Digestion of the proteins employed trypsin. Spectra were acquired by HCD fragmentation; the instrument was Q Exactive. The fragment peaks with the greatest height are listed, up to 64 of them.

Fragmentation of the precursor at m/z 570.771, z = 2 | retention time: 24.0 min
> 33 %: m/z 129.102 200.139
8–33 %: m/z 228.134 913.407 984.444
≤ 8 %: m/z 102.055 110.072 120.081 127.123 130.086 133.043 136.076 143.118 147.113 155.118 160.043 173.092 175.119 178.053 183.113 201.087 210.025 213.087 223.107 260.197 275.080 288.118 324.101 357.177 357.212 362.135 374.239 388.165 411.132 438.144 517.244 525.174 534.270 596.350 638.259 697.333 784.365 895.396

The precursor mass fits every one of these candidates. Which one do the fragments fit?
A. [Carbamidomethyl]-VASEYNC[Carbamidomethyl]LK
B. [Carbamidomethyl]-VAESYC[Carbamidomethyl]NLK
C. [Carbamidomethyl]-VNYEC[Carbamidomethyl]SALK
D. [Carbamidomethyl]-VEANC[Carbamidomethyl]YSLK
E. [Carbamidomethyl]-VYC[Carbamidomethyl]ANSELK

Option B, [Carbamidomethyl]-VAESYC[Carbamidomethyl]NLK. A count of matched b and y ions gives 7 for A, 10 for B, 3 for C, 5 for D and 3 for E.

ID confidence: high, 85%
Marked peaks: 147.113 y1, 260.197 y2, 374.239 y3, 534.270 y4, 697.333 y5, 784.365 y6, 913.407 y7, 984.444 y8, 228.134 b2, 357.177 b3, 130.086 y1-NH3, 357.212 y3-NH3, 517.244 y4-NH3, 895.396 y7-H2O, 129.102 a1, 200.139 a2, 173.092 internal-AE-CO, 201.087 internal-AE, 275.080 internal-C[Carbamidomethyl]N, 288.118 internal-AES, 324.101 internal-YC[Carbamidomethyl], 388.165 internal-C[Carbamidomethyl]NL, 411.132 internal-SYC[Carbamidomethyl], 438.144 internal-YC[Carbamidomethyl]N, 525.174 internal-SYC[Carbamidomethyl]N, 102.055 E immonium, 133.043 C(cam) immonium, 136.076 Y immonium